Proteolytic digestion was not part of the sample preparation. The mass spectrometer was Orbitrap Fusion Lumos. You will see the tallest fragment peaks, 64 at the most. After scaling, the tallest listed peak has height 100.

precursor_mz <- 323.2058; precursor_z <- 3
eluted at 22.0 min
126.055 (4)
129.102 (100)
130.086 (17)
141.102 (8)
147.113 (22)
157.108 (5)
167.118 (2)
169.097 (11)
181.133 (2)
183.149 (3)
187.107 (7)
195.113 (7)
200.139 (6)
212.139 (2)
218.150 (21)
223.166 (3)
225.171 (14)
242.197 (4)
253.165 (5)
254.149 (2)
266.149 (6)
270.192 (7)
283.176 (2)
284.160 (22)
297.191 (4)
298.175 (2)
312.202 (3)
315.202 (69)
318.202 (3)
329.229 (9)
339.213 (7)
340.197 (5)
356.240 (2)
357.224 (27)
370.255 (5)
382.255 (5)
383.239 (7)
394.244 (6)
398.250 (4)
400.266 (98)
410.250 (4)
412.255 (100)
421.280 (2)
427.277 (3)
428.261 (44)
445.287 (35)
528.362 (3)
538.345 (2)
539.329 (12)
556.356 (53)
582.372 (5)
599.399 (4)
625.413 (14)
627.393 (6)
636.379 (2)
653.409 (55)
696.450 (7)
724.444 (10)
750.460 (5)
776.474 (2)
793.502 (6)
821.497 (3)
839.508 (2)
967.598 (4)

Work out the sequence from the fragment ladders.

The neutral mass of the precursor (m/z 323.2058, 3+) is 966.596 Da.

The y-ion series, read from the C-terminus, with a start of 19.018 (water plus a proton):
y1 147.113: +128.095 = K
y2 218.150: +71.037 = A
y3 315.202: +97.052 = P
y4 412.255: +97.053 = P
From: last y ion; to: whole peptide (MH+); difference: 555.35 = a stretch of undetermined residues

Reading the b ions from the N-terminus, with a proton (1.007) as the start:
b2 270.192: +269.185 = possibly L/I + R
b3 357.224: +87.032 = S
b4 428.261: +71.037 = A
b5 556.356: +128.095 = K
b6 653.409: +97.053 = P
b7 750.460: +97.051 = P
b8 821.497: +71.037 = A
Final b -> MH+ less water: 128.10 = K

Combined: <269.185>SAKPPAK. These steps give only the mass of each gap.

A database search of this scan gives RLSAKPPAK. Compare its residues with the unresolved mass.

- RL: calculated 269.185, observed 269.185
The whole peptide comes to 966.597 Da, against 966.596 measured.

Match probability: 99%
Annotation:
* 129.102 = y1-H2O
* 130.086 = y1-NH3
* 141.102 = int(PA-CO)
* 147.113 = y1
* 167.118 = int(PP-CO)
* 169.097 = int(PA)
* 195.113 = int(PP)
* 200.139 = y2-H2O
* 218.150 = y2
* 242.197 = a2
* 253.165 = b2-NH3
* 266.149 = int(PPA)
* 270.192 = b2
* 297.191 = y3-H2O
* 298.175 = y3-NH3
* 315.202 = y3
* 318.202 = b6-H2O++
* 329.229 = a3
* 339.213 = b3-H2O
* 340.197 = b3-NH3
* 357.224 = b3
* 394.244 = y4-H2O
* 400.266 = a4
* 410.250 = b4-H2O
* 412.255 = y4
* 428.261 = b4
* 528.362 = a5
* 538.345 = b5-H2O
* 539.329 = b5-NH3
* 556.356 = b5
* 625.413 = a6
* 636.379 = b6-NH3
* 653.409 = b6
* 750.460 = b7
* 793.502 = a8
* 821.497 = b8
* 967.598 = precursor